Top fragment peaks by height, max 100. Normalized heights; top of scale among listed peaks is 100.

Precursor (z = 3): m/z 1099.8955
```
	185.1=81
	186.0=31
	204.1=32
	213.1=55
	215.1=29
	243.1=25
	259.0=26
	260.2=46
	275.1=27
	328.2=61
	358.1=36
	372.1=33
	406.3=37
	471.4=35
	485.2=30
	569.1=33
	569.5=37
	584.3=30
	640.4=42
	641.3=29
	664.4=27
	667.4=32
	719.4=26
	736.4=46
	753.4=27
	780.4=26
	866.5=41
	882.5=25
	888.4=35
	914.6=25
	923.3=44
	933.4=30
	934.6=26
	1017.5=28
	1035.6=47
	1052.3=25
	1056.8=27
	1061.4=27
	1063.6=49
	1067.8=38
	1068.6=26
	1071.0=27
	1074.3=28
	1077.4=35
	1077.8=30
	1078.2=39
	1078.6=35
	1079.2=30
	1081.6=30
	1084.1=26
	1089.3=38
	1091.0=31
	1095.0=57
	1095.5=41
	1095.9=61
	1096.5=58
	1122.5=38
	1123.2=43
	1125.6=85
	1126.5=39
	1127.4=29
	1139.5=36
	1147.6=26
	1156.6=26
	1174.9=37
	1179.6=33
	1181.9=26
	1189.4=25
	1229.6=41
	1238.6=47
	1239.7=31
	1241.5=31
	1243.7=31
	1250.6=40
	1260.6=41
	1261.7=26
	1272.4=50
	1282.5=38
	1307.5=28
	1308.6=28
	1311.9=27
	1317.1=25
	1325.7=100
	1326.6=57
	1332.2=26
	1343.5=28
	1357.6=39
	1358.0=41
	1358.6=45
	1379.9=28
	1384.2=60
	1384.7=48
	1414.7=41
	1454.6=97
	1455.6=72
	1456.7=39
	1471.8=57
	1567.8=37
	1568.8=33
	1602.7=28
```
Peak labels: 275.1 is y2 +KK, 406.3 is y3 +M, 640.4 is y5 +AY, 753.4 is y6 +L, 882.5 is y7 +E, 1125.6 is y9 +NE, 1238.6 is y10 +L, 1325.7 is y11 +S, 1454.6 is y12 +E, 1567.8 is y13 +I, 1250.6 is y21²⁺, 1358.0 is y23²⁺ +TL, 1414.7 is y24²⁺ +L, 213.1 is b2 +VL, 328.2 is b3 +D, 471.4 is b4 +E[Methyl], 584.3 is b5 +L, 1229.6 is b11, 1471.8 is b13 +LE, 1602.7 is b14 +M, 667.4 is b6-H2O, 780.4 is b7-H2O, 185.1 is a2, 736.4 is b13²⁺ or y6-NH3, 1307.5 is y22²⁺ or y11-H2O, 1126.5 is y9 M+1, 1239.7 is y10 M+1, 1326.6 is y11 M+1, 1455.6 is y12 M+1, 1568.8 is y13 M+1
Call: VLDE[Methyl]LTLSKTDLEMQIESLNEELAYMKK, probable, 85%
Mass error: -3.8 ppm
Matched intensity: 37%
Cleavages seen: 18 of 27
Protein match: Keratin, type I cytoskeletal 13 (KRT13, P13646)
Residues: 214-241
Species: Homo sapiens
Measured neutral mass: 3296.665 Da

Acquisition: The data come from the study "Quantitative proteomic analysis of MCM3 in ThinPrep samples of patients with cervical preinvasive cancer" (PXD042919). Organism of origin: Homo sapiens. Sample conditions: material: cervical cytology cells (ThinPrep liquid-based sample); method: Orbitrap Fusion, DDA. Protein cleavage by trypsin. The fragment scans are low resolution (about ±0.5 m/z).